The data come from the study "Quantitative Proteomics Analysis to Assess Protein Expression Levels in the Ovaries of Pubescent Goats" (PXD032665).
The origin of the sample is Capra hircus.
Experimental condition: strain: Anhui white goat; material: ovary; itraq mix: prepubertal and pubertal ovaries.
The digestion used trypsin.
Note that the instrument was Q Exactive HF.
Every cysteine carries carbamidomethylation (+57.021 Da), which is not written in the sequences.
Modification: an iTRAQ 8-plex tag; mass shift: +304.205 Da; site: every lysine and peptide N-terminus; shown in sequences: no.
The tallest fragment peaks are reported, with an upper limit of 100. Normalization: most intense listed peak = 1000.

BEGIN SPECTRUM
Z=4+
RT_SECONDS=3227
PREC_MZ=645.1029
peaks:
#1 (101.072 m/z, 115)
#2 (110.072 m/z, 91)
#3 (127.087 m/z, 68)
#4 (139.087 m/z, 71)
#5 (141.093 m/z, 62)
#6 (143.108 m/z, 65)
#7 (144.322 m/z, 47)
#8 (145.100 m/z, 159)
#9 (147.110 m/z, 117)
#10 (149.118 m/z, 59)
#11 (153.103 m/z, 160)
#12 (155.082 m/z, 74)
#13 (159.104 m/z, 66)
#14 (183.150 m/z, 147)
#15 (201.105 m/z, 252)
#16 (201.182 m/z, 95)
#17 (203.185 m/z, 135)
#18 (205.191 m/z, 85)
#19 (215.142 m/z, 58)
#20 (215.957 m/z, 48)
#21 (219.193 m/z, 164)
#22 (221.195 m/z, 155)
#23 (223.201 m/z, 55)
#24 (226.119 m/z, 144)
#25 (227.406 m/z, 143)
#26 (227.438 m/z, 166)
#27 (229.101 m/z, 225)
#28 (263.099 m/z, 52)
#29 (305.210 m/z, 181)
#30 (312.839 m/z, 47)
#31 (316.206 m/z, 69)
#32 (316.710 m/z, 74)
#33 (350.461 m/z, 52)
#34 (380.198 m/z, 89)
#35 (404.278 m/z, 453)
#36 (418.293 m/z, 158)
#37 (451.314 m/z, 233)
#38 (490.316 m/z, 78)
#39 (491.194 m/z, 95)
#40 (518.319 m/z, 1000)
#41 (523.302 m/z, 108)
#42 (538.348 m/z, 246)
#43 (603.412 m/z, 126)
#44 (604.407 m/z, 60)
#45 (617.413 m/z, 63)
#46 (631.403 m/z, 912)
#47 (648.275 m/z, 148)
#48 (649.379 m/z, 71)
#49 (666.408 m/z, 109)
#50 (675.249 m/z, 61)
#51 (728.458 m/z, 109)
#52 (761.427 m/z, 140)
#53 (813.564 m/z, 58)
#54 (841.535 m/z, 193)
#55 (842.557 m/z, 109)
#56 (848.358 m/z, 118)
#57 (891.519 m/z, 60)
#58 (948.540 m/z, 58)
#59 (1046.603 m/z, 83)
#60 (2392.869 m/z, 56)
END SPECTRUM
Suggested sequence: VNLPIPMFDNSPGPQQSK
Certainty: 99%
Mods: only the fixed ones
Molecular formula: C101[13C]14H185N29[15N]2O33S
Precursor mass error: -2.2 ppm
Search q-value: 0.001
Residues whose order the peaks leave open: P6-S11, P14-Q15
Fragment ions:
mz,ion
518.319,b2
631.403,b3
404.278,b1
201.105,PM-CO internal
538.348,y2
451.314,y1
229.101,PM internal
841.535,b5
305.210,whole tag
226.119,PQ internal
603.412,a3
101.072,imm Q
666.408,y3
728.458,b4
523.302,y7++
491.194,PMFD internal
155.082,PG internal
649.379,y3-NH3
127.087,PG-CO internal
891.519,y5
948.540,y6
263.099,FD internal